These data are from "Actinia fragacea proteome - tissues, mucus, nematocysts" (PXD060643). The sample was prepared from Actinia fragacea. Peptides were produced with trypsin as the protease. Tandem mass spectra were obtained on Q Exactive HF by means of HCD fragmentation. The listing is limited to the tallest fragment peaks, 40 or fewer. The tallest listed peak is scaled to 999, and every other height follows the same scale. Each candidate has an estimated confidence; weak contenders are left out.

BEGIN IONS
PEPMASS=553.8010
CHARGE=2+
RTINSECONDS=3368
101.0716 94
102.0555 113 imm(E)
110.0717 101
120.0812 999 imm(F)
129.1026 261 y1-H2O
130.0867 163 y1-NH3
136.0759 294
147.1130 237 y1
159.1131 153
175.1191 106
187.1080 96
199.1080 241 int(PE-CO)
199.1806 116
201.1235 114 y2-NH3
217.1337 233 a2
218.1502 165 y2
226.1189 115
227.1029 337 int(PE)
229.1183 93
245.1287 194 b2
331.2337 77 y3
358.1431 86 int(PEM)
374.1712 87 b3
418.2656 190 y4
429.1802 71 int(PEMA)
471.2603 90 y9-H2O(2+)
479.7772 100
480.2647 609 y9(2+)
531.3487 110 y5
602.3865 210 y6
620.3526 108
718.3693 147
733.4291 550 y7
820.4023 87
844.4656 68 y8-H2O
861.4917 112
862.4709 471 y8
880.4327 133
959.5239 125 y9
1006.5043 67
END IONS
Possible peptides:
* FPEMALSLAK (confidence 0.99)
Chemical formula: C51H83N11O14S
Mass error: +3.0 ppm
Matched intensity: 75%
Bonds covered: 9 of 9
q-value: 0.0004
From protein: Deaminated glutathione amidase-like (LOC116294872, A0A6P8I0L1)
Protein positions: 233-242
Order taken from the database: none